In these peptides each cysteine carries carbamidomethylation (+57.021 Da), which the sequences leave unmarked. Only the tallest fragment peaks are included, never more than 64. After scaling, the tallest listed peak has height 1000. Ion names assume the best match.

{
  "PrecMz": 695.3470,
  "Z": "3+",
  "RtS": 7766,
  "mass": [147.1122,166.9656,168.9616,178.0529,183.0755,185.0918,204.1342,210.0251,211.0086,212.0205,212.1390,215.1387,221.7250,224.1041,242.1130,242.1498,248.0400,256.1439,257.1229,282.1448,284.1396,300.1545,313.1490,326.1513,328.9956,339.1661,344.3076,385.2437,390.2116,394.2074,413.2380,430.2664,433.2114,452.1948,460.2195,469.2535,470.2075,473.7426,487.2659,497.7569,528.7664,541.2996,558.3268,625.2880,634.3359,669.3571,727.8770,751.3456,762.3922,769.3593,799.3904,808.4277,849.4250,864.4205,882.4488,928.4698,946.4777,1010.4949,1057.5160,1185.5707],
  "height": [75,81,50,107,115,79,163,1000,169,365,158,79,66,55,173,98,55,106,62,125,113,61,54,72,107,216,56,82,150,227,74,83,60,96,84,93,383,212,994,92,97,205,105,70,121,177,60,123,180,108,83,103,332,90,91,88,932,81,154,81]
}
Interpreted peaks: 147.1122: y1 +K | 204.1342: y2 +G | 390.2116: y3 +W | 487.2659: y4 +P | 634.3359: y5 +F | 762.3922: y7 +GA | 849.4250: y8 +S | 946.4777: y9 +P | 473.7426: y9^2 | 242.1130: b3 +SGP | 339.1661: b4 +P | 470.2075: b5 +M | 769.3593: b8 +PTT | 1010.4949: b10 +LQ | 469.2535: y4-H2O | 928.4698: y9-H2O | 1057.5160: y10-NH3 | 528.7664: y10-H2O^2 | 1185.5707: y11-NH3 | 224.1041: b3-H2O | 452.1948: b5-H2O | 751.3456: b8-H2O | 864.4205: b9-H2O | 185.0918: PS internal | 215.1387: TL internal | 242.1498: LQ internal | 256.1439: PW-CO internal | 257.1229: QQ internal | 282.1448: PTT-H2O internal | 284.1396: PW internal | 300.1545: PTT internal | 313.1490: QPS internal | 326.1513: PPM internal | 413.2380: PTTL internal | 460.2195: PSGAF internal | 541.2996: PTTLQ internal | 669.3571: PTTLQQ internal
Proposed peptide: SGPPMPTTLQQPSGAFPWGK 0.99
Elemental formula: C95H142N24O27S
Calculated mass: 2083.0197 Da
Precursor error: -0.3 ppm
Matched intensity: 65%
Cleavages seen: 13 of 19
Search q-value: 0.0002
Order not fixed by the main ion series: S1-P3, P6-T8, L9-Q10, G14-A15

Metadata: The study covers Leishmania tarentolae and Trypanosoma cruzi cruzi. Proteins were cut into peptides with trypsin. Acquisition was done on Q Exactive.